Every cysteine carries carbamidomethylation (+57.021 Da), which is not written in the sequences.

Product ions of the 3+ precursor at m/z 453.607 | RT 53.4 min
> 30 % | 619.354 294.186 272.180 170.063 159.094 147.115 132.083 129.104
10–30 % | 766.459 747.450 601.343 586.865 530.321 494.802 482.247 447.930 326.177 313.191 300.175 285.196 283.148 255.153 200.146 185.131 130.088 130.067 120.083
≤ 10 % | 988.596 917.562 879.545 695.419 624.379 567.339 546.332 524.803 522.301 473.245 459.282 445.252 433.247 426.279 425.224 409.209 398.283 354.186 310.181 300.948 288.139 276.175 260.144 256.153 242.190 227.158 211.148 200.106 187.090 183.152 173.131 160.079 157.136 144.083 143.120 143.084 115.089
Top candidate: WLAAGIKPLDFK
Probability: 0.99
Modified residues: none
Elemental formula: C67H103N15O15
Monoisotopic mass: 1357.7758 Da
Matched intensity: 67%
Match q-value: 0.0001
Source protein: phosphomevalonate kinase (PmvaK, A0A1D2KFS0)
Location: 336-347
Organism: Brochothrix thermosphacta
Ion assignments: y1 +K at 147.12, y2 +F at 294.19, y4 +LD at 522.30, y5 +P at 619.35, y5(2+) at 310.18, y6 +K at 747.45, y8 +GI at 917.56, y8(2+) at 459.28, y9 +A at 988.60, y9(2+) at 494.80, y10(2+) +A at 530.32, y11(2+) +L at 586.87, b2 +WL at 300.18, y1-H2O at 129.10, y1-NH3 at 130.09, y2-H2O at 276.18, y5-H2O at 601.34, b10-NH3(2+) at 524.80, a2 at 272.18, precursor-NH3(3+) at 447.93, internal-AA-CO at 115.09, internal-AA at 143.08, internal-LA-CO at 157.14, internal-PL-CO at 183.15, internal-LA at 185.13, internal-AAG at 200.11, internal-PL at 211.15, internal-IK at 242.19, internal-LAAG at 313.19, internal-PLD at 326.18, internal-PLDF at 473.25, imm F at 120.08, imm W at 159.09

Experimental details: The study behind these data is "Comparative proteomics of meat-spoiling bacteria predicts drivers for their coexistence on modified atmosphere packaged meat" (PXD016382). Recorded for this sample: material: bacterial cells; medium: meat simulation medium; time: exponential growth phase. Digested with trypsin. MS/MS on Q Exactive HF-X, fragmentation by HCD.